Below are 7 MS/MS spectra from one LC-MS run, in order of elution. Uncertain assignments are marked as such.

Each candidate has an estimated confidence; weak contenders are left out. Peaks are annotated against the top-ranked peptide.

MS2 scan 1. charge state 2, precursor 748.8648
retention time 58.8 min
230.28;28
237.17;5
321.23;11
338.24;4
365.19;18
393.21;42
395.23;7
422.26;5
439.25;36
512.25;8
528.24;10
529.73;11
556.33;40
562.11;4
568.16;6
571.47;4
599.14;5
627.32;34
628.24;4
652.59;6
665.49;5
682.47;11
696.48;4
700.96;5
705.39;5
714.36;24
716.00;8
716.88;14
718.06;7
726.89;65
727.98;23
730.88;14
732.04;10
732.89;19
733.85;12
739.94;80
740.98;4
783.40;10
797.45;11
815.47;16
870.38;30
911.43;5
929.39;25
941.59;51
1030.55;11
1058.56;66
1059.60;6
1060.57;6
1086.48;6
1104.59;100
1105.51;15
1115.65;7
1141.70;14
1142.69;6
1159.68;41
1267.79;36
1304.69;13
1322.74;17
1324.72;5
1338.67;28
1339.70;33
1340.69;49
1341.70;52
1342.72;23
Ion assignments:
* 338.24 = y2
* 439.25 = y3
* 568.16 = y4
* 682.47 = y5
* 783.40 = y6
* 870.38 = y7
* 941.59 = y8
* 1104.59 = y9
* 393.21 = b1
* 556.33 = b2
* 627.32 = b3
* 714.36 = b4
* 815.47 = b5
* 929.39 = b6
* 1058.56 = b7
* 1159.68 = b8
* 1322.74 = b9
* 321.23 = y2-17
* 422.26 = y3-17
* 1086.48 = y9-18
* 696.48 = b4-18
* 797.45 = b5-18
* 911.43 = b6-18
* 1141.70 = b8-18
* 1304.69 = b9-18
* 365.19 = a1
* 528.24 = a2
* 1030.55 = a7
* 739.94 = prec-18^2
* 628.24 = b3 13C
* 1059.60 = b7 13C
* 1105.51 = y9 13C
Best hit: (tmt)-YYASTNETYR
Confidence: 99%
Backbone bonds with an ion: 9 of 9
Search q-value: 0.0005
Protein match: START domain-containing protein (PAPYR_13393, A0ABQ8U3T0)
Precursor neutral mass: 1495.715 Da

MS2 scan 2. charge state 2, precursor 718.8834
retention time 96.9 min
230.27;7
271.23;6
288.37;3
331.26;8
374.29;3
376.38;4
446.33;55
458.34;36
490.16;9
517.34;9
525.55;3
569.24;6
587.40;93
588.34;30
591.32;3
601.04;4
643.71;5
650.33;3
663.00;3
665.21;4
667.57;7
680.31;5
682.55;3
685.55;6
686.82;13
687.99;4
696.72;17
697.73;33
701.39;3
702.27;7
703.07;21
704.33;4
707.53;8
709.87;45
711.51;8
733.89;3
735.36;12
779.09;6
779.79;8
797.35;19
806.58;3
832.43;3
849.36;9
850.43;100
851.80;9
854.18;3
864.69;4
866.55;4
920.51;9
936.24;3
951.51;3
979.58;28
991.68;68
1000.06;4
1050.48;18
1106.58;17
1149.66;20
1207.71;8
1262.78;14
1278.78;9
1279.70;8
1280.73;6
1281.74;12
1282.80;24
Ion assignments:
* 288.37 = y2
* 458.34 = y4
* 587.40 = y5
* 702.27 = y6
* 849.36 = y7
* 920.51 = y8
* 991.68 = y9
* 1106.58 = y10
* 331.26 = b1
* 446.33 = b2
* 517.34 = b3
* 735.36 = b5
* 850.43 = b6
* 979.58 = b7
* 1050.48 = b8
* 1149.66 = b9
* 1262.78 = b10
* 271.23 = y2-17
* 569.24 = y5-18
* 951.51 = a7
* 709.87 = prec-18^2
Best hit: (tmt)-TDAAFN(deam)EAVLR
Confidence: 99%
Backbone bonds with an ion: 10 of 10
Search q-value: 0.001
Protein match: 60S ribosomal protein L18-2 (PAPYR_6502, A0ABQ8UIS3)
Precursor neutral mass: 1435.752 Da

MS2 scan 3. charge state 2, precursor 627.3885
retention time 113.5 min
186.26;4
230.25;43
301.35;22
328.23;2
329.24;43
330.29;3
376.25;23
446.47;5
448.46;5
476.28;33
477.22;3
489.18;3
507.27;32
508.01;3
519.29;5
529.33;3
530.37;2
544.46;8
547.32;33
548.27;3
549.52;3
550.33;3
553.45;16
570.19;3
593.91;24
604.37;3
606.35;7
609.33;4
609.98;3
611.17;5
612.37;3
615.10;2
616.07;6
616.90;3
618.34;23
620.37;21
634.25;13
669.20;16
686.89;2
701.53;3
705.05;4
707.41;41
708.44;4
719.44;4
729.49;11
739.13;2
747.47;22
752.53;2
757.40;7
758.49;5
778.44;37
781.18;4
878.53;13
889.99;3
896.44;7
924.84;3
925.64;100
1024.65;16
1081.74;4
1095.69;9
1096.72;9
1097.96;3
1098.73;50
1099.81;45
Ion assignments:
* 376.25 = y1
* 507.27 = y2
* 620.37 = y3
* 707.41 = y4
* 778.44 = y5
* 925.64 = y6
* 329.24 = b1
* 476.28 = b2
* 547.32 = b3
* 634.25 = b4
* 747.47 = b5
* 878.53 = b6
* 529.33 = b3-18
* 729.49 = b5-18
* 301.35 = a1
* 519.29 = a3
* 606.35 = a4
* 719.44 = a5
* 618.34 = prec-18^2
* 477.22 = b2 13C
* 548.27 = b3 13C
* 708.44 = y4 13C
Best hit: (tmt)-VFASLMK(tmt)
Confidence: 99%
Backbone bonds with an ion: 6 of 6
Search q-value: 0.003
Protein match: Narbonolide/10-deoxymethynolide synthase PikA1 (PAPYR_8948, A0ABQ8U9J5)
Precursor neutral mass: 1252.762 Da

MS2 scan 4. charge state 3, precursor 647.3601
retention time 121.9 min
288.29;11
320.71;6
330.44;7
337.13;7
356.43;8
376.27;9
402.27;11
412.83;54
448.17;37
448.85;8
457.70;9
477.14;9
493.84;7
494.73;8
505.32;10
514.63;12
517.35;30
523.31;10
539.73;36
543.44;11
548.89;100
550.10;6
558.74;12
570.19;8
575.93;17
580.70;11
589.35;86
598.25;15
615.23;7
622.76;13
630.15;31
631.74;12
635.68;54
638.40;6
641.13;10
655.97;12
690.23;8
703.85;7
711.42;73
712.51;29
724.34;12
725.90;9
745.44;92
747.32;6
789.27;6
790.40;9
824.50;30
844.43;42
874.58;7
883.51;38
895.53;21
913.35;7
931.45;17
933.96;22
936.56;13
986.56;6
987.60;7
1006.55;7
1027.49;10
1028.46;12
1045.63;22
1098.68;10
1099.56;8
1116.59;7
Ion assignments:
* 288.29 = y2
* 402.27 = y3
* 517.35 = y4
* 630.15 = y5
* 745.44 = y6
* 844.43 = y7
* 931.45 = y8
* 1045.63 = y9
* 523.31 = y9^2
* 1116.59 = y10
* 558.74 = y10^2
* 615.23 = y11^2
* 543.44 = b3
* 320.71 = b4^2
* 711.42 = b5
* 824.50 = b6
* 412.83 = b6^2
* 895.53 = b7
* 505.32 = b8^2
* 548.89 = b9^2
* 598.25 = b10^2
* 655.97 = b11^2
* 883.51 = b15^2
* 1027.49 = y9-18
* 1028.46 = y9-17
* 539.73 = b9-18^2
* 589.35 = b10-18^2
* 874.58 = b15-18^2
Best hit: (tmt)-VVDPAIANSVDLN(deam)NIR
Confidence: 90%
Runners-up: (tmt)-VVDPAIANSVDLNN(deam)IR (10%)
The peaks do not settle the modification site.
Backbone bonds with an ion: 13 of 15
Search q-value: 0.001
Protein match: T-complex protein 1 subunit delta (PAPYR_8727, A0ABQ8UA52)
Precursor neutral mass: 1939.058 Da

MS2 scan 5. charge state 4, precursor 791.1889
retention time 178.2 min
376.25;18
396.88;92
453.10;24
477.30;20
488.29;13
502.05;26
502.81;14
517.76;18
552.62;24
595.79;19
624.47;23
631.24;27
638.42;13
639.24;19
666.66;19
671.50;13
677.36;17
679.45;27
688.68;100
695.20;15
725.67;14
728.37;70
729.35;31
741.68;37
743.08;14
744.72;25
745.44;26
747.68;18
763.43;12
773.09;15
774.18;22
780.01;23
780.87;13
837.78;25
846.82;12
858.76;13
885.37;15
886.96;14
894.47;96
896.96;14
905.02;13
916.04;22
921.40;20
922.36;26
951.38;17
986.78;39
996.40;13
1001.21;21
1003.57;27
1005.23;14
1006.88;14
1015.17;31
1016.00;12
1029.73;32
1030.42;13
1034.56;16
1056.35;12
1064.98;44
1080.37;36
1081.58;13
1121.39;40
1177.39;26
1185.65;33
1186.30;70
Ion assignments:
* 376.25 = y1
* 477.30 = y2
* 624.47 = y3
* 695.20 = y4
* 396.88 = y5^2
* 921.40 = y6
* 1034.56 = y7
* 837.78 = y14^2
* 894.47 = y15^2
* 1001.21 = y17^2
* 1029.73 = y18^2
* 1080.37 = y19^2
* 1186.30 = y21^2
* 677.36 = b4
* 1003.57 = b7
* 986.78 = b17^2
* 1015.17 = b18^2
* 1064.98 = b19^2
* 1121.39 = b20^2
* 1185.65 = b21^2
Best hit: (tmt)-W(kyn)SGLNLVTGDVINNLAAGVLEPAM(ox)TK(tmt)
Confidence: 80%
Runners-up: something else (20%)
Precursor neutral mass: 3160.726 Da

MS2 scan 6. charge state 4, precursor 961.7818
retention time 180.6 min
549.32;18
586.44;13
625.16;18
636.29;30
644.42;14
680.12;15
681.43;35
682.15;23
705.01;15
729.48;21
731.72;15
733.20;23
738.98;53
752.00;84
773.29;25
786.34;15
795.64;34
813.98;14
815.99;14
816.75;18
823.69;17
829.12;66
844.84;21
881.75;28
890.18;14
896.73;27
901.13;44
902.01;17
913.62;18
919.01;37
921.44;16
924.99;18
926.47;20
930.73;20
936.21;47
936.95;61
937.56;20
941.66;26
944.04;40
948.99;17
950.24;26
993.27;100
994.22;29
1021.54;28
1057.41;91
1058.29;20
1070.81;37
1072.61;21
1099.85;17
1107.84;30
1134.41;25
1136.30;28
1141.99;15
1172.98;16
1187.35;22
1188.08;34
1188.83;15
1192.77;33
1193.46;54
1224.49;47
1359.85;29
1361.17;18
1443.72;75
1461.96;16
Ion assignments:
* 549.32 = y5
* 636.29 = y6
* 1072.61 = y10
* 1359.85 = y13
* 815.99 = y16^2
* 930.73 = y19^2
* 644.42 = b7^2
* 680.12 = b8^2
* 729.48 = b9^2
* 844.84 = b11^2
* 901.13 = b12^2
* 936.95 = b13^2
* 993.27 = b14^2
* 1057.41 = b16^2
* 1107.84 = b17^2
* 1136.30 = b18^2
* 1192.77 = b19^2
* 1443.72 = b24^2
* 941.66 = y9-18
* 1172.98 = b6 or y32^3
Best hit: (tmt)-VIEEDK(tmt)DAVTELALGATGLTN(deam)GDLPLLSGAFVR
Confidence: 85%
Runners-up: something else (15%)
Backbone bonds with an ion: 16 of 32
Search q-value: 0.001
Protein match: DENN (AEX-3) domain (PAPYR_1368, A0ABQ8UUY3)
Precursor neutral mass: 3843.098 Da

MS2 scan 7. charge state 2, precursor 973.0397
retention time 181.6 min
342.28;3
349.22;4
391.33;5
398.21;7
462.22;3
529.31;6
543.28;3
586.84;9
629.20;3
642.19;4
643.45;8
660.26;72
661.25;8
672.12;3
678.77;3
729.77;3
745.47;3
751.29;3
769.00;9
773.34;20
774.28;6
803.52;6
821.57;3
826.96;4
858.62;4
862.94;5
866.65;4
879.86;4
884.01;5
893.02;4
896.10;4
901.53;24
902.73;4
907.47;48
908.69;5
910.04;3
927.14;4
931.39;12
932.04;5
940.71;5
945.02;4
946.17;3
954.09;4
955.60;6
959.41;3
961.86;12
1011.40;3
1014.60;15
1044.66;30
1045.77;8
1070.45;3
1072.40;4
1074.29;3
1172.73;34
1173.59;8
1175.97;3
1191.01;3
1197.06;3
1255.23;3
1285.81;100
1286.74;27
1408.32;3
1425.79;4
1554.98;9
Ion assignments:
* 391.33 = y3
* 462.22 = y4
* 660.26 = y6
* 773.34 = y7
* 901.53 = y8
* 1014.60 = y9
* 543.28 = b3
* 803.52 = b5
* 931.39 = b6
* 1044.66 = b7
* 1172.73 = b8
* 1285.81 = b9
* 1554.98 = b12
* 643.45 = y6-17
* 661.25 = y6 13C
* 774.28 = y7 13C
* 902.73 = y8 13C
* 1045.77 = b7 13C
* 1173.59 = b8 13C
* 1286.74 = b9 13C
Best hit: (tmt)-LLSEMQIQLPTAQML
Confidence: 99%
Backbone bonds with an ion: 8 of 14
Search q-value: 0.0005
Protein match: T-complex protein 1 subunit zeta 2 (PAPYR_10494, A0ABQ8U8P9)
Precursor neutral mass: 1944.065 Da

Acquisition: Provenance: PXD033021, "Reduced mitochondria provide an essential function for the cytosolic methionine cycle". The material is from Paratrimastix pyriformis. The protein sample was treated with trypsin for digestion. Which instrument and fragmentation? Orbitrap Fusion and CID. The fragment scans are low resolution (about ±0.5 m/z).